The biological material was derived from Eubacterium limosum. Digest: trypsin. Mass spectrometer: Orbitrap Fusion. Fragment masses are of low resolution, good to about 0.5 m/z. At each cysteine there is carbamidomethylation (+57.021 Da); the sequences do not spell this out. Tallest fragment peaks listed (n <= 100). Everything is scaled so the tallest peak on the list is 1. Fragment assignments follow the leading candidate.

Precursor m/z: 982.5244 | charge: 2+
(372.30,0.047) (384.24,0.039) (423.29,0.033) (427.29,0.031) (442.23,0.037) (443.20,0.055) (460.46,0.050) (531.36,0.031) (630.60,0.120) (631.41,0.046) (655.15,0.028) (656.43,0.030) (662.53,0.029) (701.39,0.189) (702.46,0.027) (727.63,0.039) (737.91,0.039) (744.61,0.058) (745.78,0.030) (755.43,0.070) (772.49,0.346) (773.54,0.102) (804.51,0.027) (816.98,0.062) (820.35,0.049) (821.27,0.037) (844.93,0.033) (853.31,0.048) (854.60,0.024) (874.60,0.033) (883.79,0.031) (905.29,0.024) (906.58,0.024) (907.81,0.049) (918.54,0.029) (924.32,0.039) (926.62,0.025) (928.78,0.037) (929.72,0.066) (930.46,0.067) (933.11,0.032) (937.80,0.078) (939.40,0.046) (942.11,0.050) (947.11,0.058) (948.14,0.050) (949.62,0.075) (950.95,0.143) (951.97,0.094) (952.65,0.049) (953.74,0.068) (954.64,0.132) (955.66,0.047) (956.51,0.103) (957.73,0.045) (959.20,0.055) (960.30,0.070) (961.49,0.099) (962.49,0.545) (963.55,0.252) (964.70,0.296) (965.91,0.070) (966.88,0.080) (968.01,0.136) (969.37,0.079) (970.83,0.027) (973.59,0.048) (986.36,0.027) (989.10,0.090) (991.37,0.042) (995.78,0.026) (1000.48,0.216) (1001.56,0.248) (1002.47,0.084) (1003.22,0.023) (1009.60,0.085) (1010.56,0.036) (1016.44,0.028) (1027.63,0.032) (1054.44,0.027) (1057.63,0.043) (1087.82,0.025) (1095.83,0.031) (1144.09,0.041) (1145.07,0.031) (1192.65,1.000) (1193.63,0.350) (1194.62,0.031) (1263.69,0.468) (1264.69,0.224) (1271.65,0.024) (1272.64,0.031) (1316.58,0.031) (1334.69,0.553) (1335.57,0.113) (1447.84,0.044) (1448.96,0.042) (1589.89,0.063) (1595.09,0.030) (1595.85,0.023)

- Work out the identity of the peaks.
  820.35 y8, 1192.65 y12, 1263.69 y13, 1334.69 y14, 1447.84 y15, 918.54 y18²⁺, 630.60 b5, 701.39 b6, 772.49 b7, 956.51 b9, 1057.63 b10, 1589.89 b16, 1316.58 y14-H2O, 755.43 b7-NH3, 744.61 a7, 631.41 b5 M+1, 702.46 b6 M+1, 773.54 b7 M+1, 1193.63 y12 M+1, 1264.69 y13 M+1, 1335.57 y14 M+1, 1448.96 y15 M+1

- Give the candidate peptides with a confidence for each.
  KLQFIAAPSTSGTASEVTR
Reliability: 0.99

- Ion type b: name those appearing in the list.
  b5, b6, b7, b9, b10 and b16.

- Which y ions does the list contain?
  y8, y12, y13, y14, y15 and y18.

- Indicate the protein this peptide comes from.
  Iron-containing alcohol dehydrogenase (PTZ04_10790, A0ABT5UQQ7), residues 128 to 146; the same sequence is also encoded elsewhere (other genes: 2).

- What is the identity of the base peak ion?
  Peak m/z 1192.65 -> y12: the last 12 residues (PSTSGTASEVTR), charge 1+.